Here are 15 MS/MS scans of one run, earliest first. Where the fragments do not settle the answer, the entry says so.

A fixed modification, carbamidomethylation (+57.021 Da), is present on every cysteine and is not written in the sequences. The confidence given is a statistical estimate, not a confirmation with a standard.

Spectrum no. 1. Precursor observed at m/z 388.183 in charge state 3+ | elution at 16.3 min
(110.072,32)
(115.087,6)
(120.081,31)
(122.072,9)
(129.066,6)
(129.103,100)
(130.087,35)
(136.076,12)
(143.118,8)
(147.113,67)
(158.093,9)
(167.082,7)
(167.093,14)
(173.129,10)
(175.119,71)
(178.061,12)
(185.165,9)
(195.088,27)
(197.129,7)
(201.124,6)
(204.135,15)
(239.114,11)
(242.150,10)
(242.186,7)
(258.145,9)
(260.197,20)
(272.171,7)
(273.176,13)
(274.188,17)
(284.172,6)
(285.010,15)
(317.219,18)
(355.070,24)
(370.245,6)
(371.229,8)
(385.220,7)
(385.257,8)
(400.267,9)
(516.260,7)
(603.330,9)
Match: none found

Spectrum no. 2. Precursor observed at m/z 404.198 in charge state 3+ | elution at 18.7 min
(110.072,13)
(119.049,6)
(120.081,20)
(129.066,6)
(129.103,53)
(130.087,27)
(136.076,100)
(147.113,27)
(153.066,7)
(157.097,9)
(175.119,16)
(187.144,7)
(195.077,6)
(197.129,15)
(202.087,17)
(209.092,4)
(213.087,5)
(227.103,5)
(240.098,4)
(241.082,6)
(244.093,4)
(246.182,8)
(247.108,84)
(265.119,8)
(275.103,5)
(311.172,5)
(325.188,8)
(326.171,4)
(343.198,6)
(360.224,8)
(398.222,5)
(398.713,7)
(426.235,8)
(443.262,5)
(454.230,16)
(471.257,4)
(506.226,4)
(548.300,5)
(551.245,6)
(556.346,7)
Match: none found

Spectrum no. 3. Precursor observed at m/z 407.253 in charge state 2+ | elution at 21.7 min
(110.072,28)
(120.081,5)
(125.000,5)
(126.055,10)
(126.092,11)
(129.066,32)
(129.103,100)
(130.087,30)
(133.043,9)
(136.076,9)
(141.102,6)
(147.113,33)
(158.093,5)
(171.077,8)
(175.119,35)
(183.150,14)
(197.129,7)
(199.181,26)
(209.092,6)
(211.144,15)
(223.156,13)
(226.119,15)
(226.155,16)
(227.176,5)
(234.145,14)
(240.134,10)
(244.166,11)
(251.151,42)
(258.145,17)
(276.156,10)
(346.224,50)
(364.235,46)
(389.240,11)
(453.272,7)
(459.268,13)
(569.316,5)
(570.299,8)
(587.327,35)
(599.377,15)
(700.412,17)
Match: ILQNAVR (likely)
Peak identities: 158.093 y1-NH3; 175.119 y1; 199.181 a2; 227.176 b2; 459.268 y4; 570.299 y5-NH3; 587.327 y5; 700.412 y6

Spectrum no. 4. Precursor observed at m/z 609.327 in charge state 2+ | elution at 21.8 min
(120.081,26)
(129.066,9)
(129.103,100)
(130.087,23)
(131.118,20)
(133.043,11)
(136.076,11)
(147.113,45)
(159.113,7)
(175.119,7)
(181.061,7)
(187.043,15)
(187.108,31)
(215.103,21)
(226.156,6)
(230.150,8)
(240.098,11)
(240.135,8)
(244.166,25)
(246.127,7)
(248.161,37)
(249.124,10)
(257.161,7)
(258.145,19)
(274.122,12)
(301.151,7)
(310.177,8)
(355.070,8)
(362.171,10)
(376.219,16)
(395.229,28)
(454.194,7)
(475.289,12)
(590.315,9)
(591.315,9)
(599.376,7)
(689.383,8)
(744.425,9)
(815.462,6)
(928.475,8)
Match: unknown

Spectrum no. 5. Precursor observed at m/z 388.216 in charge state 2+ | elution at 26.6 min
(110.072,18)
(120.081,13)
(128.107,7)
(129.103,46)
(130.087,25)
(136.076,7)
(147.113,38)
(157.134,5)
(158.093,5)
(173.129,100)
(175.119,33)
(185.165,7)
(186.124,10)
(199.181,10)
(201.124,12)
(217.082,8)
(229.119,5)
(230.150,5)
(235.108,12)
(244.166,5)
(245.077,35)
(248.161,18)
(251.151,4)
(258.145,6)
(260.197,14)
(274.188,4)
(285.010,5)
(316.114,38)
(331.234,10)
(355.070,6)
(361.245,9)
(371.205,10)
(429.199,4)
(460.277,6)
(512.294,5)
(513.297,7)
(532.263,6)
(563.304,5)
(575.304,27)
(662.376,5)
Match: SLDEALK (possible); or SLDEAIK (possible)
The I/L forms fit the peaks equally well.
Peak identities for the leading candidate: 129.103 y1-H2O; 130.087 y1-NH3; 147.113 y1; 173.129 a2; 201.124 b2; 260.197 y2; 316.114 int DEA; 331.234 y3; 429.199 int LDEA; 460.277 y4; 575.304 y5

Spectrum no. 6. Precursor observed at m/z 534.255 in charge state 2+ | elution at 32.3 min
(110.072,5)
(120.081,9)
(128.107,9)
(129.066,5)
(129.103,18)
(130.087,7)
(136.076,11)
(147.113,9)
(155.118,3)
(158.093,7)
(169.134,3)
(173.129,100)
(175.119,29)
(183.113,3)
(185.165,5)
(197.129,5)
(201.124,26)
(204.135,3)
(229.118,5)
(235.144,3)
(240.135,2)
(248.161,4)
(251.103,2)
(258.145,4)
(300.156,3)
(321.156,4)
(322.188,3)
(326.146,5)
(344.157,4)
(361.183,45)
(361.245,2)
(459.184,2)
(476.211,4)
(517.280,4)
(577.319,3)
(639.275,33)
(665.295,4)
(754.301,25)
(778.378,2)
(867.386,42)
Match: unknown

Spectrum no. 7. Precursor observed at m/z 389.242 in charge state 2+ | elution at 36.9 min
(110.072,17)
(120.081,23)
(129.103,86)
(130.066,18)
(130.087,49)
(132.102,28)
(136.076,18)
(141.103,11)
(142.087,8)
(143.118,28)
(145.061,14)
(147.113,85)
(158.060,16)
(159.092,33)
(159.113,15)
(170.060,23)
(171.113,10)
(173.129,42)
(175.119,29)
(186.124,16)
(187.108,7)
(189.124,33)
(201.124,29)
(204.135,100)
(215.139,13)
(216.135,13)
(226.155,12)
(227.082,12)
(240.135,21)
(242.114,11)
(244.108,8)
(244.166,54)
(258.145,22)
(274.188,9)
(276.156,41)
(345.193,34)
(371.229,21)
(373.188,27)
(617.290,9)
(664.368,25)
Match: no peptide assigned

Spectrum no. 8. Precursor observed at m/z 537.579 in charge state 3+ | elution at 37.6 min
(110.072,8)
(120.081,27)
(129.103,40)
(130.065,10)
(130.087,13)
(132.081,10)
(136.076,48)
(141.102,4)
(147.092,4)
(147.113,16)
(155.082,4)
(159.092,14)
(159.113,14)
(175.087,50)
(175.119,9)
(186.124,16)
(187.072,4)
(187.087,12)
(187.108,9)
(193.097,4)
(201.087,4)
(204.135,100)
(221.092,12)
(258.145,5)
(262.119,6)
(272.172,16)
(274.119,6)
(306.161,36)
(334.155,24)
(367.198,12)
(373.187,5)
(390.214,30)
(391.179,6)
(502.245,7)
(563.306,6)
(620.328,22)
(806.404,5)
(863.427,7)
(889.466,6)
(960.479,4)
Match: unknown

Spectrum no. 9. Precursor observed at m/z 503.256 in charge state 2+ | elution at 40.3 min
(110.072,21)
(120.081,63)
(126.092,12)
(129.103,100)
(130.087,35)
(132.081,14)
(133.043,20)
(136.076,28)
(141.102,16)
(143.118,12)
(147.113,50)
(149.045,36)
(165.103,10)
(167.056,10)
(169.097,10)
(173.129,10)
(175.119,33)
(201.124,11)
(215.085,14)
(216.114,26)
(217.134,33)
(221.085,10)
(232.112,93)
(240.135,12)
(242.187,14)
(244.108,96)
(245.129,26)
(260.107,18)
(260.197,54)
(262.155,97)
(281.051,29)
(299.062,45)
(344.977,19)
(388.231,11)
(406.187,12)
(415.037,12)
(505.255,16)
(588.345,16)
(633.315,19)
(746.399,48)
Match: CVLQVACR (confident)
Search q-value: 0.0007
Source protein: Serine/threonine-protein kinase VRK3 (Vrk3, Q8K3G5)
Organism: Mus musculus
Peak identities: 133.043 a1; 175.119 y1; 232.112 a2; 260.107 b2; 406.187 y3; 505.255 y4; 633.315 y5; 746.399 y6

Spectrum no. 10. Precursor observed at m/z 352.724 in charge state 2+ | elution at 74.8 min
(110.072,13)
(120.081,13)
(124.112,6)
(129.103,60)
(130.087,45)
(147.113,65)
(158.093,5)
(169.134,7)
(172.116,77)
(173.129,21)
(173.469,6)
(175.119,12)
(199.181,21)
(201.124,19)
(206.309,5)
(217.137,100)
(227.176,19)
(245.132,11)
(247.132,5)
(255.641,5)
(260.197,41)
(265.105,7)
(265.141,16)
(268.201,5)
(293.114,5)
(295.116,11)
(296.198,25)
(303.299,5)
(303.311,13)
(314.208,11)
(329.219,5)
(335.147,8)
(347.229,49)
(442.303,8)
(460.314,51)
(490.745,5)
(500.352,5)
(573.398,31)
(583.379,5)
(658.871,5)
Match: no confident match

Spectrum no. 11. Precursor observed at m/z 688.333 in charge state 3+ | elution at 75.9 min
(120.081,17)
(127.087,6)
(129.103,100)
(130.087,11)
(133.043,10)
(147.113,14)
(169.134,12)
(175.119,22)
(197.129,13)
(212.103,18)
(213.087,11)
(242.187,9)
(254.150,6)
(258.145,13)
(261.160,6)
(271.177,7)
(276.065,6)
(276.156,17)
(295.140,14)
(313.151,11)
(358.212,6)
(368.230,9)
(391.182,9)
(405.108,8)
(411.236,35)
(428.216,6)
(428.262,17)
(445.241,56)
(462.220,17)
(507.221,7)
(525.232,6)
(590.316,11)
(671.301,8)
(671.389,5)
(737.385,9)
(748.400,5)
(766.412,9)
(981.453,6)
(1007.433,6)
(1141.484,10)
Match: none found

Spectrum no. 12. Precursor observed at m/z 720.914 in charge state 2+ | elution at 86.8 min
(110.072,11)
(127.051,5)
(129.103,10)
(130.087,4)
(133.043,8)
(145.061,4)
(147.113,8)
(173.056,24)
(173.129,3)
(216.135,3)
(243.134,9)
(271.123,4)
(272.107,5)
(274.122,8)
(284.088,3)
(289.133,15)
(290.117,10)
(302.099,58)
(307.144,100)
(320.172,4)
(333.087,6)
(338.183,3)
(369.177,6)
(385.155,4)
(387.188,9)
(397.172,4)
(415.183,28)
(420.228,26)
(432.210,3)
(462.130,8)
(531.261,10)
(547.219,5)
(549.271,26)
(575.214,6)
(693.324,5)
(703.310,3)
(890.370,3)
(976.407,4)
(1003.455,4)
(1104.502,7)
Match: not identified

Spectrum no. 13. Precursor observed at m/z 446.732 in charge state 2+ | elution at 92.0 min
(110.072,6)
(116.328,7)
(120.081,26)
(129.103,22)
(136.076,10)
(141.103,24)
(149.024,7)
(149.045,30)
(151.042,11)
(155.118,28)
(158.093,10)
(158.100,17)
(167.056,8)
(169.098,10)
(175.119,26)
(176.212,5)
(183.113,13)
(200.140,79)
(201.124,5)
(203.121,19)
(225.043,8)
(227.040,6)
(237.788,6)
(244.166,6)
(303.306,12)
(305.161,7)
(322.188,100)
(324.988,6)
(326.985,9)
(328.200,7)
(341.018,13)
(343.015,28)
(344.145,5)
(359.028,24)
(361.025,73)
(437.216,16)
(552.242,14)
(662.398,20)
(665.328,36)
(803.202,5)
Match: NILDDFR (probable)
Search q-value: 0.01
Source protein: Dolichyl-diphosphooligosaccharide--protein glycosyltransferase subunit STT3B (Stt3b, Q3TDQ1)
Organism: Mus musculus
Peak identities: 120.081 immonium F; 158.093 y1-NH3; 175.119 y1; 200.140 a2; 305.161 y2-NH3; 322.188 y2; 344.145 int LDD; 437.216 y3; 552.242 y4; 665.328 y5

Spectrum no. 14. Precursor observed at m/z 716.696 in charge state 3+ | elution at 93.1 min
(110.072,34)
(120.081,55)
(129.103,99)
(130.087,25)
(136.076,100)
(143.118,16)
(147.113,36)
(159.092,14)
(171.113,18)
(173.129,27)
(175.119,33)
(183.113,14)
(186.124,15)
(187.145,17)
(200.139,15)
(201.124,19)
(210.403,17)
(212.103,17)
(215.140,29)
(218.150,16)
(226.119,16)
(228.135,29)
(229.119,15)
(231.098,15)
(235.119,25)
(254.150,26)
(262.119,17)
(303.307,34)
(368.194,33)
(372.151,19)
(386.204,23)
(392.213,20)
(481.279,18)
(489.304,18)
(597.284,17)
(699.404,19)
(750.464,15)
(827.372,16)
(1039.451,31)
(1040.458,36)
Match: not identified

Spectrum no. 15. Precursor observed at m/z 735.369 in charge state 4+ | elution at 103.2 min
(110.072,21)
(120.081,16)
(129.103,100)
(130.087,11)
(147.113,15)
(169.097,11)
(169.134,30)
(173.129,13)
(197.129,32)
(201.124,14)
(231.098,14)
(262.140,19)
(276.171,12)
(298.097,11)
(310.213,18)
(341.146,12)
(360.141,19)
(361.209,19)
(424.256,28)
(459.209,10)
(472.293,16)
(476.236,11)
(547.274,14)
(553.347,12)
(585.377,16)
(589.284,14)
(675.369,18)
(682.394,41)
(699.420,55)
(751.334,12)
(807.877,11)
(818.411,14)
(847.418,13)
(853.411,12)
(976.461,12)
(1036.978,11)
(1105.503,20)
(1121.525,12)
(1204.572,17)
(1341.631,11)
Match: unassigned

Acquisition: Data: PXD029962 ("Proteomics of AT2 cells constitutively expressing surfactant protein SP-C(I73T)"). The sample analysed here came from Mus musculus. Recorded for this sample: strain: C57BL/6J; material: isolated lung alveolar type 2 cells; genotype: wild type (WT/CreERT). Digested with trypsin. Fragmentation by HCD; spectra measured on Q Exactive HF.